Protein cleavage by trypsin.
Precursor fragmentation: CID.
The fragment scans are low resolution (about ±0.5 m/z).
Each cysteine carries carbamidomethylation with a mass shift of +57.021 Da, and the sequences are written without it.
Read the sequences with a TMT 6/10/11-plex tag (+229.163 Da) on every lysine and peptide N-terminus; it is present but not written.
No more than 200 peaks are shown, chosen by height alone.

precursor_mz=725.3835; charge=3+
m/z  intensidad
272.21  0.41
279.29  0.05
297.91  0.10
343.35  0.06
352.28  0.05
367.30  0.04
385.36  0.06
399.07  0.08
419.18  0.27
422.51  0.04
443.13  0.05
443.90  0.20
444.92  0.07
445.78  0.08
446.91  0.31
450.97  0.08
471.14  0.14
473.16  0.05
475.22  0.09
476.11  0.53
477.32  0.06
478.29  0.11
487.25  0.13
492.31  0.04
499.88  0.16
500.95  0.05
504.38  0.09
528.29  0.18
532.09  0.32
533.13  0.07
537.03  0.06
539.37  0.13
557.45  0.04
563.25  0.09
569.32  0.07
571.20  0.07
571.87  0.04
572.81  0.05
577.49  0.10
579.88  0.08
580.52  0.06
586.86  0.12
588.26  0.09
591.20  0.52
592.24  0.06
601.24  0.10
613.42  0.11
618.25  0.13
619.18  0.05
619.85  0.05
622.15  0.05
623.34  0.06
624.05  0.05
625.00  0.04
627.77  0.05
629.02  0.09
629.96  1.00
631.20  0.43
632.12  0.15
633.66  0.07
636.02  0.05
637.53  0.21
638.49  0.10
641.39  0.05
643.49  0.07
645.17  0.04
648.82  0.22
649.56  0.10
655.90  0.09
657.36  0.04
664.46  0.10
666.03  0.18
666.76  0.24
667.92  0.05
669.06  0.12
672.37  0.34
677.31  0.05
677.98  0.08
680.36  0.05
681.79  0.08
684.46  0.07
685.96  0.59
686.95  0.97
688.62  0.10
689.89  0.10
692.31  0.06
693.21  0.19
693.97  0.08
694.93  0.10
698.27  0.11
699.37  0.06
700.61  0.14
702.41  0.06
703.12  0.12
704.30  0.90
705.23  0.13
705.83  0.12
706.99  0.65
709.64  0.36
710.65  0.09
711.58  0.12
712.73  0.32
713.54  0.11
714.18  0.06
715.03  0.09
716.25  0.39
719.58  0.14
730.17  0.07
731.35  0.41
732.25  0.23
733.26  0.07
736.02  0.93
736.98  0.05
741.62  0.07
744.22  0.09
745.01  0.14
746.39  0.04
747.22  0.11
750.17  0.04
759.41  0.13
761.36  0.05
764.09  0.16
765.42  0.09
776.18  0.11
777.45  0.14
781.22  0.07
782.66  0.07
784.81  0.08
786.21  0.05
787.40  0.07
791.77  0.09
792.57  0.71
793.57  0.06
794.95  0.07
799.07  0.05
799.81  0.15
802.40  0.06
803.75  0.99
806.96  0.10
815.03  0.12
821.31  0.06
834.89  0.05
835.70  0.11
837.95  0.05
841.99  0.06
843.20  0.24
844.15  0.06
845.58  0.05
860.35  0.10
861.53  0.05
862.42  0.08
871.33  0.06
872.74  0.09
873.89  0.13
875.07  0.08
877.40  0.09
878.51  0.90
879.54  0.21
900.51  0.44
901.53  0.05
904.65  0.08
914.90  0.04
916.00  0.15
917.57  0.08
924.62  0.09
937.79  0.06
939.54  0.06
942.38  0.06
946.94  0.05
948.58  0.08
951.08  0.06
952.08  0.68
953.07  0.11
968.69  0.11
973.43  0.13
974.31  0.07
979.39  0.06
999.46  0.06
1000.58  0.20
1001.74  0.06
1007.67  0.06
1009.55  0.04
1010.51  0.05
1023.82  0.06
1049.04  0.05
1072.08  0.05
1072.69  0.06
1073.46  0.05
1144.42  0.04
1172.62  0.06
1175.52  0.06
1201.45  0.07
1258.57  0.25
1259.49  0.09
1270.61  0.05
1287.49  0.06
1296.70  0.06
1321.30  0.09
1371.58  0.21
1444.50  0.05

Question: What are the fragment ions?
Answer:
629.96 b9++
736.02 b11++
704.30 y6
878.51 b14++
792.57 b12++
952.08 b15++
476.11 y4
591.20 y5
272.21 y2
731.35 b4
419.18 y3
1258.57 b9
843.20 y15++
732.25 b4 iso1
1371.58 b10
1000.58 b16++
719.58 p-H2O+++
618.25 b3
973.43 y9
487.25 y9++
705.23 y6 iso1
601.24 b8++ or b3-NH3
1259.49 b9 iso1
974.31 y9 iso1
1201.45 b8
619.18 b3 iso1

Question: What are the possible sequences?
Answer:
* LM[Oxidation]QIPDEEGIVIDGFPR (secure)